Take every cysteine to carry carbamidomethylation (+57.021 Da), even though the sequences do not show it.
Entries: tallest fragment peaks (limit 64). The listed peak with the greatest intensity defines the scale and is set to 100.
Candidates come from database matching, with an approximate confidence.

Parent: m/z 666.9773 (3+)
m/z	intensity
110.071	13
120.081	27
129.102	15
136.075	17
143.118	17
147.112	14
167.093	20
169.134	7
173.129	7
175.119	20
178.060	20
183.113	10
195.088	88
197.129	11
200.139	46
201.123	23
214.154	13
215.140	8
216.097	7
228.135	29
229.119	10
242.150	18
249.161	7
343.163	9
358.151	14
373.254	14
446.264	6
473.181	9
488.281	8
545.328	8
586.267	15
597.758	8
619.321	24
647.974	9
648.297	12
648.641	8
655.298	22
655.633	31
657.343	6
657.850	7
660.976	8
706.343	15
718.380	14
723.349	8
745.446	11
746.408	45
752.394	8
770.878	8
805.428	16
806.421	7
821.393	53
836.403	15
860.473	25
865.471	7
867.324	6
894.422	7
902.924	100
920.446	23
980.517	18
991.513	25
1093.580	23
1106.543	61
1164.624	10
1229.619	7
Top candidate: GHYTEGAELVDSVMDVVR with a sodium ion in place of a proton (+21.982 Da); the site is not settled
ID confidence: 90%
Observed mass: 1997.910 Da
Annotated peaks: y_1 +R at 175.119; y_3 +VV at 373.254; y_4 +D at 488.281; y_5 +M at 619.321; y_6 +V at 718.380; y_7 +S at 805.428; y_8 +D at 920.446; y_13²⁺ at 706.343; y_14²⁺ +E at 770.878; y_15²⁺ +T at 821.393; y_16²⁺ +Y at 902.924; y_17³⁺ +H at 647.974; b_2 +GH at 195.088; b_3 +Y at 358.151; b_8 at 867.324; b_11²⁺ +LVD at 597.758; y_16-NH3²⁺ at 894.422; a_2 at 167.093; p-H2O³⁺ at 660.976; immonium H at 110.071; immonium Y at 136.075

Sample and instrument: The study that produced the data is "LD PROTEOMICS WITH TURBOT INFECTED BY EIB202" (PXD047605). The sample was obtained from Scophthalmus maximus. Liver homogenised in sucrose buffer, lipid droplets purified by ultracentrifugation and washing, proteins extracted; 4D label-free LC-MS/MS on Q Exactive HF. The sample: material: liver lipid droplets; time: 48 hours post-injection; treatment: PBS injection (control). Enzyme used for proteolysis: trypsin. How were the spectra acquired? On Q Exactive HF, using HCD.